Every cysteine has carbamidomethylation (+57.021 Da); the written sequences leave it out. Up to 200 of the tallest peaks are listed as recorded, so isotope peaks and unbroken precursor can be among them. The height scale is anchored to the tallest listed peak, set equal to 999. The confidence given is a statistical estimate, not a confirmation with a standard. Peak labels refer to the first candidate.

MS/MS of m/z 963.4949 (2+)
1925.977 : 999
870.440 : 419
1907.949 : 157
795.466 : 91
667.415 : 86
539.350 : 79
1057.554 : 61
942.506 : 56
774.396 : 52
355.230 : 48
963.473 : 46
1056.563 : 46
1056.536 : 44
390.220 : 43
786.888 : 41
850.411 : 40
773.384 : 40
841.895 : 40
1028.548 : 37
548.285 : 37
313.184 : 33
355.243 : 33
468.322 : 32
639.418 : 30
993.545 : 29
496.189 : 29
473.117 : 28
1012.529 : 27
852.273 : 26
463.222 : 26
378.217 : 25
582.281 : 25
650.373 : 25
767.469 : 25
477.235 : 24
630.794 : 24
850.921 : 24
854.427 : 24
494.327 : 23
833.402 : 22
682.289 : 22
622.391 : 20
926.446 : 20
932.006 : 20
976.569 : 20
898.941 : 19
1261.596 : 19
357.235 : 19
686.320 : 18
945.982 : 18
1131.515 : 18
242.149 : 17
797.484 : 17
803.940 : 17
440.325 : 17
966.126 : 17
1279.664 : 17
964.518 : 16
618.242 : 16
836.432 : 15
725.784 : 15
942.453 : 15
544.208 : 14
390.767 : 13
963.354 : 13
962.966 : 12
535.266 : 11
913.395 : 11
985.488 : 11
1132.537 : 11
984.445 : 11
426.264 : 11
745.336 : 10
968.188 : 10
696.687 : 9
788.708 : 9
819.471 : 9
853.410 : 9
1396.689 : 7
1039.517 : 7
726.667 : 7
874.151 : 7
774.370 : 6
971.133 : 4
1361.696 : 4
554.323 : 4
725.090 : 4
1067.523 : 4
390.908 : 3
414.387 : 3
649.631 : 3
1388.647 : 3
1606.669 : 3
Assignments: 477.235: y5 | 548.285: y6 | 773.384: y9 | 870.440: y10 | 1131.515: y12 | 850.411: y17^2+ | 355.230: b3 | 468.322: b4 | 539.350: b5 | 667.415: b6 | 795.466: b7 | 942.506: b8 | 1056.563: b9 | 853.410: y10-NH3 | 1067.523: y12-CH4SO | 841.895: y17-NH3^2+ | 650.373: b6-NH3 | 1039.517: b9-NH3 | 1361.696: b13-NH3 | 440.325: a4 | 639.418: a6 | 1028.548: a9 | 1925.977: p | 313.184: internal QLA
Ranking: {"LIQLAQQM(+15.99)NPPGAASGSAR": "99%"}
Modified residues: oxidation on M8 | Calculated monoisotopic mass: 1924.9789 Da | Mass error: -1.9 ppm | Share of listed intensity explained: 61% | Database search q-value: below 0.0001 | Protein: GTPase Der (der, B2UMV5) | Residues: 379-397 | Neutral mass: 1924.975 Da | Stretches of unproven order: P11-A13, S15-R19

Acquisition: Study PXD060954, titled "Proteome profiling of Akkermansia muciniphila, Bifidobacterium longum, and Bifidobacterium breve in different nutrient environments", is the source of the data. Derived from Akkermansia muciniphila ATCC BAA-835. Experimental condition: strain: ATCC BAA-835; treatment: monoculture; medium: BHI base medium; material: cell pellet; time: 24 h. The digest was prepared with trypsin. Instrument for these spectra: timsTOF Pro.